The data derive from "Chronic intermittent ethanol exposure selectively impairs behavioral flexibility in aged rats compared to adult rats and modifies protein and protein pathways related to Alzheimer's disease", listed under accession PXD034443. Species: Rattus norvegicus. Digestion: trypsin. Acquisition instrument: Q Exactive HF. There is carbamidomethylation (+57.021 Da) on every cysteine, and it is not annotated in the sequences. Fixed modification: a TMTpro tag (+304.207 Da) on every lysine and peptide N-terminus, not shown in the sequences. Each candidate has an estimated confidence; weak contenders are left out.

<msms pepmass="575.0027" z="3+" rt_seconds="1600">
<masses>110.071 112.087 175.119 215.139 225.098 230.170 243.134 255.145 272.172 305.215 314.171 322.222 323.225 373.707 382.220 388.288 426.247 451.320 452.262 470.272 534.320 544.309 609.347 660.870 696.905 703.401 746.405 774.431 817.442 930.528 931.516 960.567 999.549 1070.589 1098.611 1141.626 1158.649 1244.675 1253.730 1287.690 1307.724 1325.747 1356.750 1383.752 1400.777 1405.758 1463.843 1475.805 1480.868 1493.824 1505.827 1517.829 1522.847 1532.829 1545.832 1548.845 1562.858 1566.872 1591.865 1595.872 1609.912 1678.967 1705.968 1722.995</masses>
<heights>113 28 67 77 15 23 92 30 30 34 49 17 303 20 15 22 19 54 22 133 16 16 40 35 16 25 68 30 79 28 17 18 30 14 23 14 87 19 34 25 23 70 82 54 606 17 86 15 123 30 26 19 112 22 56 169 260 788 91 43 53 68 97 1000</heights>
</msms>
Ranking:
1. LEAASLAHRPTPR | strong, 90%
Mods: only the fixed ones; Monoisotopic mass: 1721.9861 Da; Mass error: +0.1 ppm; Explained intensity: 33%; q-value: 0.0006; Measured neutral mass: 1721.986 Da
Annotation: 110.07: immonium H; 112.09: immonium R-NH3; 175.12: y1+; 255.15: y2-NH3+; 272.17: y2+; 305.22: tag ion; 373.71: y6-NH3++; 382.22: y6++; 452.26: y4-H2O+; 470.27: y4+; 544.31: y10-H2O++; 609.35: y5-NH3+; 746.41: y6-NH3+; 817.44: y7-NH3+; 930.53: y8-NH3+; 960.57: b7+; 1158.65: y11-H2O+; 1253.73: b9+; 1287.69: y12-H2O+; 1723.00: precursor+